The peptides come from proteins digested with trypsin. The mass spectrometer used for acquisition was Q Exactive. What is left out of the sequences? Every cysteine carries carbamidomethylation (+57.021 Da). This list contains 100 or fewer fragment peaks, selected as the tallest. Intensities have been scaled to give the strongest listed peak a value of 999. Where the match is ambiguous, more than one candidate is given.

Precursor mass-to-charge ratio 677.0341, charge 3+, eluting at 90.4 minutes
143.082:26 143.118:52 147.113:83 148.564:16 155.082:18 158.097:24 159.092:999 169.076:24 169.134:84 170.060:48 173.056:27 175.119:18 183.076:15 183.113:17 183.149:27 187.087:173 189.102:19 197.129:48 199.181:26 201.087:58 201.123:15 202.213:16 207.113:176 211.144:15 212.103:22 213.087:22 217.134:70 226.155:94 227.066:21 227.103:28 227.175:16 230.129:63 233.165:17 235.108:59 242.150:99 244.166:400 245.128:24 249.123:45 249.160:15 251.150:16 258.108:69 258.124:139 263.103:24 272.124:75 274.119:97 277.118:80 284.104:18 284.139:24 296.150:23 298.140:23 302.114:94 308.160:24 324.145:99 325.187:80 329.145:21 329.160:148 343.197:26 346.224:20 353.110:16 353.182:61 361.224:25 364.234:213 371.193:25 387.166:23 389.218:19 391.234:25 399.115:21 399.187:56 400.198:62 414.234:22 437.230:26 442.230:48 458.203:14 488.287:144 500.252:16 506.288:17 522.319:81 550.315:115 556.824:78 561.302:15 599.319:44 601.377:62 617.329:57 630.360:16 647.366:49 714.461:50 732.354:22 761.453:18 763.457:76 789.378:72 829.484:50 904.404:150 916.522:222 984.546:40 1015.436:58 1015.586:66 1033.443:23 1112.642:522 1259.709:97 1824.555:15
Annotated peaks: 147.113: y1, 601.377: y5, 714.461: y6, 829.484: y7, 916.522: y8, 1015.586: y9, 1112.642: y10, 556.824: y10++, 1259.709: y11, 630.360: y11++, 143.082: b2, 329.160: b3, 400.198: b4, 242.150: internal AGL, 258.108: internal EAG, 272.124: internal AEA, 329.145: internal AEAG, 371.193: internal EAGL, 387.166: internal WAE, 389.218: internal AGLF, 399.187: internal PVSD, 458.203: internal AWAE, 159.092: W immonium
Plausible peptides:
#1 AAWAEAGLFPVSDLANLRK, probability 0.99
Error: +0.6 ppm
Intensity explained: 41%
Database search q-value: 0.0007
Peptide ends: one end was not made by the enzyme
Stretches of unproven order: E5-L8, A15-R18